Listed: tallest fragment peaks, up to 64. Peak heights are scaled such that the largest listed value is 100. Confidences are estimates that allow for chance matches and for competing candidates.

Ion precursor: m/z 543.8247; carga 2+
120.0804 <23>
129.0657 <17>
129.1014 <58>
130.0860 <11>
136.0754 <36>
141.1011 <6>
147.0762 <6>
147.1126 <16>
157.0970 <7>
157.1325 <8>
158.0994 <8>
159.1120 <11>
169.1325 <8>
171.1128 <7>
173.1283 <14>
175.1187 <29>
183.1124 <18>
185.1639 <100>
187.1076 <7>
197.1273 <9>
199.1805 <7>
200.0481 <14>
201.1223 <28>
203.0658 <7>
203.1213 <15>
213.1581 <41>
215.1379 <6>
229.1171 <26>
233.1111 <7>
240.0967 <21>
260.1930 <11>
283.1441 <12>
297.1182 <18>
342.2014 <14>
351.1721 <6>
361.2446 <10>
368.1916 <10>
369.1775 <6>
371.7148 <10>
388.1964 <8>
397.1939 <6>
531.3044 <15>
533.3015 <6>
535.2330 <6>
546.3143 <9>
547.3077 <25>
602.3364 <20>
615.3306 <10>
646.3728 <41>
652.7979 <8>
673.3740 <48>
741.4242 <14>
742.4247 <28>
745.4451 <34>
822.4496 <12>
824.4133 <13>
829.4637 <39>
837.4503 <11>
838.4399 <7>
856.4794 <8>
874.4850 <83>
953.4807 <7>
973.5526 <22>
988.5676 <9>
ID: IVEVVGETLK (high)
Molecular formula: C49H87N11O16; Theoretical neutral mass: 1085.6332 Da; Precursor error: +1.5 ppm; Taxon: Caenorhabditis elegans; Neutral mass: 1085.635 Da; Stretches of unproven order: G6-E7
Identified fragments:
120.0804 <23> ?
129.0657 <17> ?
129.1014 <58> y1-H2O
130.0860 <11> y1-NH3
136.0754 <36> ?
141.1011 <6> ?
147.0762 <6> ?
147.1126 <16> y1
157.0970 <7> ?
157.1325 <8> ?
158.0994 <8> ?
159.1120 <11> ?
169.1325 <8> ?
171.1128 <7> ?
173.1283 <14> ?
175.1187 <29> ?
183.1124 <18> ?
185.1639 <100> a2
187.1076 <7> ?
197.1273 <9> ?
199.1805 <7> ?
200.0481 <14> ?
201.1223 <28> ?
203.0658 <7> ?
203.1213 <15> ?
213.1581 <41> b2
215.1379 <6> ?
229.1171 <26> ?
233.1111 <7> ?
240.0967 <21> ?
260.1930 <11> y2
283.1441 <12> ?
297.1182 <18> ?
342.2014 <14> b3
351.1721 <6> ?
361.2446 <10> y3
368.1916 <10> ?
369.1775 <6> ?
371.7148 <10> ?
388.1964 <8> ?
397.1939 <6> ?
531.3044 <15> ?
533.3015 <6> ?
535.2330 <6> ?
546.3143 <9> ?
547.3077 <25> y5
602.3364 <20> ?
615.3306 <10> ?
646.3728 <41> y6
652.7979 <8> ?
673.3740 <48> ?
741.4242 <14> ?
742.4247 <28> ?
745.4451 <34> y7
822.4496 <12> ?
824.4133 <13> ?
829.4637 <39> ?
837.4503 <11> ?
838.4399 <7> ?
856.4794 <8> y8-H2O
874.4850 <83> y8
953.4807 <7> ?
973.5526 <22> y9
988.5676 <9> ?

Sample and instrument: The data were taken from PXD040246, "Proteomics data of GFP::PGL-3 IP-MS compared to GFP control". The sample material stems from Caenorhabditis elegans. Sample details: material: embryos; treatment: heat stress (26 °C); extract: GFP-Trap immunoprecipitation. Proteins were digested with trypsin. Spectra from Orbitrap Exploris 480, fragmentation method HCD.